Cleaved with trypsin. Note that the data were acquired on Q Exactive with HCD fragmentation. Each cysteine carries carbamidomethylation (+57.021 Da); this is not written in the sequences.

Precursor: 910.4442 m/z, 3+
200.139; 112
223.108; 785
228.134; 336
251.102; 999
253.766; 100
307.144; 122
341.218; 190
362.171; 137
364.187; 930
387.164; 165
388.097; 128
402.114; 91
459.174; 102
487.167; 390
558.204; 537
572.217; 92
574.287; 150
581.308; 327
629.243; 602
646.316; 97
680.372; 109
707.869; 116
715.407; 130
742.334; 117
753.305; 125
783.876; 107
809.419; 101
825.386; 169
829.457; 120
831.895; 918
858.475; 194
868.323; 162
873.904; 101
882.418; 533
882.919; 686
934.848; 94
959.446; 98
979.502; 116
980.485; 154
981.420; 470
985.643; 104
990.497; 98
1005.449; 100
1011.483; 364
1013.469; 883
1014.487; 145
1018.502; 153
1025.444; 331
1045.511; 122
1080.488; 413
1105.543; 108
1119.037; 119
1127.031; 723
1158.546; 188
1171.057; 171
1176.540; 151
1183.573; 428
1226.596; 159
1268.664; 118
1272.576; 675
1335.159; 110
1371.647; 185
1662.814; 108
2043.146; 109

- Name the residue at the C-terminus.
  It is arginine (R).

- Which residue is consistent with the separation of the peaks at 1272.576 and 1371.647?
  The distance between the peaks is 99.071, which fits the residue mass of valine (V), 99.068.

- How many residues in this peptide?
  Peptide length = 24 residues.

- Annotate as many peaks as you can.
  m/z 581.31: y5
m/z 680.37: y6 +V
m/z 809.42: y7 +E
m/z 1011.48: y9 +SD
m/z 1158.55: y10 +F
m/z 1272.58: y11 +N
m/z 1371.65: y12 +V
m/z 1662.81: y15 +PGH
m/z 831.90: y15(2+)
m/z 882.42: y16(2+) +T
m/z 1013.47: y18(2+) +FD
m/z 1127.03: y20(2+) +NI
m/z 1183.57: y21(2+) +L
m/z 251.10: b2 +SY
m/z 364.19: b3 +L
m/z 873.90: y16-17(2+)
m/z 574.29: b5-17
m/z 223.11: a2
m/z 200.14: internal LN-28
m/z 228.13: internal LN
m/z 341.22: internal LLN
m/z 882.92: y16(2+) iso1

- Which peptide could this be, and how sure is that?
  SYLLNIFDTPGHVNFSDEVTAAYR
Match probability: 0.99
Other contenders: none